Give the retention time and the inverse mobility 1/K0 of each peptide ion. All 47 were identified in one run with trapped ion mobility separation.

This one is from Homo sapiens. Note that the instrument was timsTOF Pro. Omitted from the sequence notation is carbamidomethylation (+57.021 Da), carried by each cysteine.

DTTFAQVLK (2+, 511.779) RT 52.5 min; 1/K0 = 0.848
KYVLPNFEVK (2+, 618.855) RT 51.4 min; 1/K0 = 0.963
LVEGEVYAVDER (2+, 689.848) RT 44.4 min; 1/K0 = 0.969
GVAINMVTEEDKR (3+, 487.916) RT 38.2 min; 1/K0 = 0.781
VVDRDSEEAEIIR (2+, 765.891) RT 33.9 min; 1/K0 = 1.028
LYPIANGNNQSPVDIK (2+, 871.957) RT 54.6 min; 1/K0 = 1.085
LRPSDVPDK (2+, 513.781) RT 20.5 min; 1/K0 = 0.851
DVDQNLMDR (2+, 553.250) RT 36.5 min; 1/K0 = 0.879
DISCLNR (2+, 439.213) RT 26.8 min; 1/K0 = 0.797
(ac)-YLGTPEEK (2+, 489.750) RT 34.5 min; 1/K0 = 0.867
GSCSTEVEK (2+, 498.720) RT 0.8 min; 1/K0 = 0.821
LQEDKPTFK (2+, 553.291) RT 22.5 min; 1/K0 = 0.874
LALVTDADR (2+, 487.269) RT 38.7 min; 1/K0 = 0.858
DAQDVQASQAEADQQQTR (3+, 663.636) RT 26.4 min; 1/K0 = 0.881
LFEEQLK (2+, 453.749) RT 39.9 min; 1/K0 = 0.809
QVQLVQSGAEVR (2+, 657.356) RT 56.9 min; 1/K0 = 0.975
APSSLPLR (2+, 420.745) RT 32.8 min; 1/K0 = 0.801
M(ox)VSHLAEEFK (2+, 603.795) RT 30.3 min; 1/K0 = 0.953
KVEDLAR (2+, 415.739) RT 11.4 min; 1/K0 = 0.783
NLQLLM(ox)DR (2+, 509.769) RT 43.8 min; 1/K0 = 0.862
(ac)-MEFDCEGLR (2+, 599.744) RT 66.4 min; 1/K0 = 0.893
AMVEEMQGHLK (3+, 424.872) RT 33.5 min; 1/K0 = 0.763
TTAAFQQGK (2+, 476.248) RT 14.3 min; 1/K0 = 0.810
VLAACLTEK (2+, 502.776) RT 34.9 min; 1/K0 = 0.862
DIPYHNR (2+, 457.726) RT 17.7 min; 1/K0 = 0.819
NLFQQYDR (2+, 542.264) RT 42.1 min; 1/K0 = 0.876
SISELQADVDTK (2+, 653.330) RT 41.9 min; 1/K0 = 0.950
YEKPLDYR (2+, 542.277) RT 25.8 min; 1/K0 = 0.896
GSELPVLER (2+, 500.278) RT 45.4 min; 1/K0 = 0.839
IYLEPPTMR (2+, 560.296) RT 53.7 min; 1/K0 = 0.903
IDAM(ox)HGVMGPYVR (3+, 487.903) RT 40.4 min; 1/K0 = 0.813
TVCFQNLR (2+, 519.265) RT 38.9 min; 1/K0 = 0.880
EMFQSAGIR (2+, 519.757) RT 39.1 min; 1/K0 = 0.859
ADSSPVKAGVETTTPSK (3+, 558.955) RT 26.8 min; 1/K0 = 0.816
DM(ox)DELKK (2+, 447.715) RT 0.3 min; 1/K0 = 0.778
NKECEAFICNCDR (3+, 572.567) RT 29.0 min; 1/K0 = 0.791
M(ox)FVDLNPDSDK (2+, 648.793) RT 46.2 min; 1/K0 = 0.941
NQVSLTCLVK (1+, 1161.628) RT 51.3 min; 1/K0 = 1.300
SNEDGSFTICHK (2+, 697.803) RT 26.1 min; 1/K0 = 0.976
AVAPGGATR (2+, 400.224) RT 8.3 min; 1/K0 = 0.762
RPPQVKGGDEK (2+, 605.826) RT 49.7 min; 1/K0 = 0.907
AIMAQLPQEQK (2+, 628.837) RT 40.9 min; 1/K0 = 0.944
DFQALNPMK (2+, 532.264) RT 54.1 min; 1/K0 = 0.860
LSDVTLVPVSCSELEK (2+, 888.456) RT 66.3 min; 1/K0 = 1.098
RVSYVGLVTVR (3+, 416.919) RT 45.3 min; 1/K0 = 0.760
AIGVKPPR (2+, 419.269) RT 20.4 min; 1/K0 = 0.809
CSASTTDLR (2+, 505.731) RT 17.7 min; 1/K0 = 0.854